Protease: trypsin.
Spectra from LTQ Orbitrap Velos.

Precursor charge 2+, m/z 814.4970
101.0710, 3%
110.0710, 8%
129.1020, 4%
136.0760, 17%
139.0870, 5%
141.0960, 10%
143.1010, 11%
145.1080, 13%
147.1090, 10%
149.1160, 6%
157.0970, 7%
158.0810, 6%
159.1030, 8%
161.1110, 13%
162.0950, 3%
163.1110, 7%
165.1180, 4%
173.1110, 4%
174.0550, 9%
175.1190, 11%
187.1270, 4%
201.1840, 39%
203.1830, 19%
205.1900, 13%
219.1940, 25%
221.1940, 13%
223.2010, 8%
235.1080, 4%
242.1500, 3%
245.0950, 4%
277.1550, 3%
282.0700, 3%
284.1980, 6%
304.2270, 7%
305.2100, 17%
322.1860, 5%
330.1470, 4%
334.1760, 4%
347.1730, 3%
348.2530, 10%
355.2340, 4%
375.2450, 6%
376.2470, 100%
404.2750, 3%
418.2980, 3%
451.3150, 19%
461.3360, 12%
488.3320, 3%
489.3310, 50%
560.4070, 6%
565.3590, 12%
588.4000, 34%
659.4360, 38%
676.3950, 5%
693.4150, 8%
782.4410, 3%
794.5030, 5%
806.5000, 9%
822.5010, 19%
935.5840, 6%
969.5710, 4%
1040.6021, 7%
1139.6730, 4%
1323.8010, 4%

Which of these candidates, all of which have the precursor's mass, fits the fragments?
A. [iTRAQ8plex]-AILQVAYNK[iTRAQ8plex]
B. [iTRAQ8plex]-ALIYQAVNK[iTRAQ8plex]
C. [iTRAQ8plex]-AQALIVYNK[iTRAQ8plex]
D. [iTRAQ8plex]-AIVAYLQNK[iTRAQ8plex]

Answer: D ([iTRAQ8plex]-AIVAYLQNK[iTRAQ8plex]). Matched b and y fragment ions: 5 for A, 5 for B, 3 for C and 13 for D.

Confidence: firm, 99%
Peaks accounted for:
mz,ion
101.0710,imm Q
136.0760,imm Y
235.1080,int(AY)
242.1500,int(LQ)
277.1550,int(YL)
284.1980,int(IVA)
305.2100,intact tag
334.1760,int(VAY)
348.2530,a1
376.2470,b1
451.3150,y1
461.3360,a2
489.3310,b2
560.4070,a3
565.3590,y2
588.4000,b3
659.4360,b4
676.3950,y3-17
693.4150,y3
794.5030,a5
806.5000,y4
822.5010,b5
935.5840,b6
969.5710,y5
1040.6021,y6
1139.6730,y7